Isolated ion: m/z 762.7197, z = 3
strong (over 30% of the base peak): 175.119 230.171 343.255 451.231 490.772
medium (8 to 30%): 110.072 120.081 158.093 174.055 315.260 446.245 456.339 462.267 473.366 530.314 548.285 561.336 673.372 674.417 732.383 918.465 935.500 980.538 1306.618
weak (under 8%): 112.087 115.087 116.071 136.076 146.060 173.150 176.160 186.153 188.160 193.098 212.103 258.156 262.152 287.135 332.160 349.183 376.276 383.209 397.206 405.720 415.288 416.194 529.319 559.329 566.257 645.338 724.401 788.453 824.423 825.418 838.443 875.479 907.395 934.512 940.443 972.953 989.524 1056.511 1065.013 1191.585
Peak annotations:
mz,ion
230.171,intact tag
175.119,y1
451.231,y3
490.772,y6++
343.255,b1
456.339,b2
315.260,a1
530.314,internal DGK[TMT6plex]
548.285,y7++
158.093,y1-NH3
980.538,y6
918.465,b12++
1306.618,b9
120.081,imm F
788.453,b4
645.338,internal DDGK[TMT6plex]
112.087,imm R-NH3
1191.585,b8
907.395,y13-NH3++
566.257,y4
1056.511,b14++
415.288,internal GK[TMT6plex]
332.160,internal LW[Dioxidation]
875.479,b5
989.524,b6
287.135,y2-NH3
Plausible peptides: {"[TMT6plex]-LLW[Dioxidation]NSNSDDGK[TMT6plex]DFER": "fairly confident, 90%"}
Formula: C93[13C]8H154N24[15N]2O34; Precursor error: +1.9 ppm; Bond coverage: 10 of 14; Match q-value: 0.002; From protein: Ribosome-releasing factor 2, mitochondrial (Gfm2, Q8R2Q4); Position in protein: 244-258; Protein's organism: Mus musculus

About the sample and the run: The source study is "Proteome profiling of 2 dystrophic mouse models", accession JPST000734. Material from Mus musculus was analysed. Recorded for this sample: strain: C57BL/6 background; material: tibialis anterior muscle; health: mixed: healthy and Duchenne muscular dystrophy models; time: 80 weeks of age; multiplexed genotypes: wild type, mdx, mdx52 (3 mice each); fraction: IEF fraction 34. The peptides come from proteins digested with trypsin. These are HCD spectra acquired on Q Exactive.